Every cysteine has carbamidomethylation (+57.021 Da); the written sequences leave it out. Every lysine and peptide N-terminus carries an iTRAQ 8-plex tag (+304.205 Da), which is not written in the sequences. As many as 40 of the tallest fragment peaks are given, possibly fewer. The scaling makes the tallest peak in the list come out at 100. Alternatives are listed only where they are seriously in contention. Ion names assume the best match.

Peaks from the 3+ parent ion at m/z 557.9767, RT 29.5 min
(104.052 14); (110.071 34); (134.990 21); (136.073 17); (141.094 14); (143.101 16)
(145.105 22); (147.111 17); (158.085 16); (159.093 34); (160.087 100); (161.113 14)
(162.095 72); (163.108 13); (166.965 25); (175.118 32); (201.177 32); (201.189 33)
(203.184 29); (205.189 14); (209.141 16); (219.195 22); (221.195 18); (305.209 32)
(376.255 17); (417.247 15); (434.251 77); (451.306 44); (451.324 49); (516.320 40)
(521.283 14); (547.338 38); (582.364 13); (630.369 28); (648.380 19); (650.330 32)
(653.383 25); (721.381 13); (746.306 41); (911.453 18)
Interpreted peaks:
175.118	y1+
417.247	y3+
516.320	y4+
653.383	y5+
911.453	y7+
434.251	b1+
547.338	b2+
648.380	b3+
630.369	b3-H2O+
110.071	imm(H)
305.209	intact tag
Top candidate: ELTIEEHVIER [99%]
Formula: C66[13C]7H122N19[15N]O24
Error: -3.8 ppm
Backbone bonds with an ion: 8 of 10
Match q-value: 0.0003
Protein match: Nucleolar complex protein 3 homolog (Noc3l, Q8VI84)
Position in protein: 196-206
Protein's organism: Mus musculus
Measured neutral mass: 1670.908 Da
Order taken from the database: I9-E10

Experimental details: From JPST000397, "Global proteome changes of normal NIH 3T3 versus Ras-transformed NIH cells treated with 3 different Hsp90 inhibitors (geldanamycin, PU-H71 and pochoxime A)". The material is from Mus musculus. Sample details: material: cultured fibroblast cells; time: 24 h treatment; medium: DMEM with 10% fetal bovine serum; mixed in run: normal NIH-3T3 and Ras-transformed NIH-3T3 cells treated with vehicle (DMSO), geldanamycin, PU-H71 or pochoxime A. Protease: trypsin. Tandem mass spectra were obtained on TripleTOF 5600.